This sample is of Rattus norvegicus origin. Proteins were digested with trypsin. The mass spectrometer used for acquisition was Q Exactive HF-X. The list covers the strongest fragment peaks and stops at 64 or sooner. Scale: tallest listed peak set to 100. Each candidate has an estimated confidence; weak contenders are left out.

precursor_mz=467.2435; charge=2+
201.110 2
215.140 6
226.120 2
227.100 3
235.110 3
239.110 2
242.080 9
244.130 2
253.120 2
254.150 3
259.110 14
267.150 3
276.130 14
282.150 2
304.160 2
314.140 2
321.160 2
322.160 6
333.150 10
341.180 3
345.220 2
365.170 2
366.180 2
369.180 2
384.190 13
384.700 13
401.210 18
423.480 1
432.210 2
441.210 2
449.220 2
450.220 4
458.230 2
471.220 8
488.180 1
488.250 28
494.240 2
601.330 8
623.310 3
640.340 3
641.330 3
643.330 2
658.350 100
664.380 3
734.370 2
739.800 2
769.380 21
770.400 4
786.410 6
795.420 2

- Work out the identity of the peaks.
  304.16: y2 +ER
401.21: y3 +P
488.25: y4 +S
601.33: y5 +I
658.35: y6 +G
786.41: y7 +Q
276.13: b2 +FQ
333.15: b3 +G
384.19: y3-NH3
471.22: y4-NH3
640.34: y6-H2O
641.33: y6-NH3
321.16: y6-NH3(2+)
769.38: y7-NH3
384.70: y7-H2O(2+)
259.11: b2-NH3
458.23: parent-H2O(2+)
227.10: int. PE

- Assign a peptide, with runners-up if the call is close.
  #1 FQGISPER	99%

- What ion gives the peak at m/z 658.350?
  You are looking at y6 at m/z 658.350, which corresponds to the last 6 residues (GISPER), charge 1+.